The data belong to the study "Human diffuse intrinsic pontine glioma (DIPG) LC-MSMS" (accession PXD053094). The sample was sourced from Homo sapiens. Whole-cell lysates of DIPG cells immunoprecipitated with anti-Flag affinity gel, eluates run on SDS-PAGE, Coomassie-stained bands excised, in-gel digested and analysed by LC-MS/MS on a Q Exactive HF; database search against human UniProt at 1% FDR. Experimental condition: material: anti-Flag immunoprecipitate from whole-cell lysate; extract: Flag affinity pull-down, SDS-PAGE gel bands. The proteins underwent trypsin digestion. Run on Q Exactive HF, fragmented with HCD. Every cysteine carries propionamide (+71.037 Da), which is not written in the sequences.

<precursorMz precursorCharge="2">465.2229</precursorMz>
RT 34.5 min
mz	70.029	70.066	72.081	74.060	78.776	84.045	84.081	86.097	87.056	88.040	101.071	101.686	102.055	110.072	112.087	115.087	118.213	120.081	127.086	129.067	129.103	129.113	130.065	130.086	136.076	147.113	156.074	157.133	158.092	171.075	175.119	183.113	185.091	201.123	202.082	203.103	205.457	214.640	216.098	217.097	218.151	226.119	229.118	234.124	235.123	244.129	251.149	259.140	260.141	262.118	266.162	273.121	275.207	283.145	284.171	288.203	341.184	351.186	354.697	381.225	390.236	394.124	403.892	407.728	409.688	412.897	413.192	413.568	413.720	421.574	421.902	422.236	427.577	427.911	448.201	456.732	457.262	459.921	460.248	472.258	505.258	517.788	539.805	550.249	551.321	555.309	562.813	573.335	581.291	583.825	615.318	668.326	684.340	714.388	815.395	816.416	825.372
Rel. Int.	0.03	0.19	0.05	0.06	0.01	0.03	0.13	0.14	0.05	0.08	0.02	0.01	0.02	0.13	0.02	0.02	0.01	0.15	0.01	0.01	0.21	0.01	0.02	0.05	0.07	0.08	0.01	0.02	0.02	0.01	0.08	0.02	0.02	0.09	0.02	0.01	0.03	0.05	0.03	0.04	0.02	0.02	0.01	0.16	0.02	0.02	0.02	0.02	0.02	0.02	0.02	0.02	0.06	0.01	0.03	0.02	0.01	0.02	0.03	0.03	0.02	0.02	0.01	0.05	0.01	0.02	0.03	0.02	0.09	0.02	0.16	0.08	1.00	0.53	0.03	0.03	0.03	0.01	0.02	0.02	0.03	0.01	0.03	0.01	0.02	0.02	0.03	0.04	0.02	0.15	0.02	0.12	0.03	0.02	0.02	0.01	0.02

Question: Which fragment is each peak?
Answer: y_1 +K 147.113, y_2 +K 275.207, y_3 +D 390.236, y_4 +D 505.258, y_5 +Y 668.326, y_6 +F 815.395, b_2 +NF 262.118, y_1-H2O 129.103, y_1-NH3 130.086, y_4-H2O++ 244.129, a_1 87.056, a_2 234.124, K-NH3 immonium 84.081, D immonium 88.040, F immonium 120.081, Y immonium 136.076

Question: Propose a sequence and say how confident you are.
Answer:
#1 NFYDDKK, probability 99%

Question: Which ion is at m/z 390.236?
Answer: For m/z 390.236, the assignment is y_3: the last 3 residues (DKK), charge 1+.

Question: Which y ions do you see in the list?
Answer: y1, y2, y3, y4, y5 and y6.